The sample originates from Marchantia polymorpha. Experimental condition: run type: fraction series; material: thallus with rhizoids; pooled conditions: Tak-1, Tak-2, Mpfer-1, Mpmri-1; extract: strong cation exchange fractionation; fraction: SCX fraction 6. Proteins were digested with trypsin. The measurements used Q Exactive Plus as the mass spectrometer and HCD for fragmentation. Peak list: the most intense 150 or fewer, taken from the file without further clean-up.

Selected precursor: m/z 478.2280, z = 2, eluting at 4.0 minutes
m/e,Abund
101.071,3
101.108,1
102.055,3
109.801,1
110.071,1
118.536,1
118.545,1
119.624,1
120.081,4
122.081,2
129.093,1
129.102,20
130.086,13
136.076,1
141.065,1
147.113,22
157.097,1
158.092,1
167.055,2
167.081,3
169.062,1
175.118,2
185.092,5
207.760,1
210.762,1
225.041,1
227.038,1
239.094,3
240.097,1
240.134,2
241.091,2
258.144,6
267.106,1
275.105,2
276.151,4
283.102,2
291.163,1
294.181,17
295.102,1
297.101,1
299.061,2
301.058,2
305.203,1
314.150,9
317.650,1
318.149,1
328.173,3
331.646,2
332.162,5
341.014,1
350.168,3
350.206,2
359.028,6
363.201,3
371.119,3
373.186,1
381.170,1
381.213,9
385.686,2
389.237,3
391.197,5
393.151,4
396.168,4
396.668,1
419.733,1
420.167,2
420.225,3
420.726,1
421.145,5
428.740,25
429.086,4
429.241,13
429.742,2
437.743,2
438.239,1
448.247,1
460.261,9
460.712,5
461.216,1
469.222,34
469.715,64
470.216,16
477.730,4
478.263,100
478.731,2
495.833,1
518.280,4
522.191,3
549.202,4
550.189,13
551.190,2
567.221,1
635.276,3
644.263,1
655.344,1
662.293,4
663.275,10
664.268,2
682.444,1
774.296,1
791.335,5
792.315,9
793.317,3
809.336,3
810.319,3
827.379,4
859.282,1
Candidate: QGDHELEK
Est. probability: 99%
Next best: -
PTMs: none; Calculated monoisotopic mass: 954.4407 Da; Precursor error: +0.8 ppm; Intensity explained: 48%; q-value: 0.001; Species: Marchantia polymorpha; Residues the ladder does not order: none
Peak identities: 469.715 -> precursor-NH3++, 469.222 -> precursor-H2O++, 147.113 -> y1, 129.102 -> y1-H2O, 470.216 -> precursor-NH3++ 13C, 130.086 -> y1-NH3, 550.189 -> b5-NH3, 663.275 -> b6-NH3, 792.315 -> b7-NH3, 258.144 -> y2-H2O, 421.145 -> b4-NH3, 791.335 -> b7-H2O, 276.151 -> y2, 662.293 -> b6-H2O, 396.168 -> b7-H2O++, 827.379 -> y7, 518.280 -> y4, 549.202 -> b5-H2O, 389.237 -> y3, 328.173 -> y5++, 102.055 -> immonium E, 101.071 -> a1, 809.336 -> b7, 793.317 -> b7-NH3 13C, 275.105 -> b5-H2O++, 331.646 -> b6-H2O++, 551.190 -> b5-NH3 13C, 283.102 -> b3-H2O, 385.686 -> y6++, 420.167 -> b4-H2O, 655.344 -> y5, 267.106 -> int. HE, 110.071 -> immonium H, 396.668 -> b7-H2O++ 13C, 101.108 -> immonium K, 158.092 -> a2, 567.221 -> b5, 169.062 -> b2-NH3